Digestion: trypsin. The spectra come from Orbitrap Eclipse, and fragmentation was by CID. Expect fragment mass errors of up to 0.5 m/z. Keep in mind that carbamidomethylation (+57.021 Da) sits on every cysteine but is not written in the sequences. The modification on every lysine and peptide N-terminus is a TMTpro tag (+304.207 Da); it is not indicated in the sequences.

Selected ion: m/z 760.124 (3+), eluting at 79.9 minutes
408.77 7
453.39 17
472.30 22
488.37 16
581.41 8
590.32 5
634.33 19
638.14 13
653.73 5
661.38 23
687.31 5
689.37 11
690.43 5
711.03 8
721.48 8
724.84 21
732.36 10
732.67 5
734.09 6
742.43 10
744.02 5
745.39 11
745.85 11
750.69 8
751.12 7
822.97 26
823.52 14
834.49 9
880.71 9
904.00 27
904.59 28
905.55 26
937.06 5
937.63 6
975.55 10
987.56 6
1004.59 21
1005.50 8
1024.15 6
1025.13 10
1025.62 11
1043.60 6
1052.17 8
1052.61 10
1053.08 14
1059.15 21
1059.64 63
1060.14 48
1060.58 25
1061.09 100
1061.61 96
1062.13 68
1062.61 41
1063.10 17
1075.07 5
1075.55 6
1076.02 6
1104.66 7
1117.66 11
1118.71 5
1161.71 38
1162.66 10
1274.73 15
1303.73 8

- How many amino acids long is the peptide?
  A total of 16 residues.

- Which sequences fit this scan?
  TLDSLAVIGEAKPTVR (confidence 0.99)

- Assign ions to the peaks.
  y4 472.30, y5 +K 904.59, y6 +A 975.55, y6^2+ 488.37, y7 +E 1104.66, y8 +G 1161.71, y8^2+ 581.41, y9 +I 1274.73, y9^2+ 638.14, y13^2+ 822.97, y14^2+ +D 880.71, y15^2+ +L 937.06, b3 +TLD 634.33, b4 +S 721.48, b5 +L 834.49, b7 +AV 1004.59, b8 +I 1117.66, b10 +GE 1303.73, b12^2+ +AK 904.00, b15^2+ +PTV 1053.08, b15-H2O^2+ 1043.60, b7 isotope 1005.50, b8 isotope 1118.71, y8 isotope 1162.66

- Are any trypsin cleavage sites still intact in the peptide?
  No, none.

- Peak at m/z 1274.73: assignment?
  The ion at m/z 1274.73 is y9, corresponding to the last 9 residues (IGEAKPTVR), charge 1+.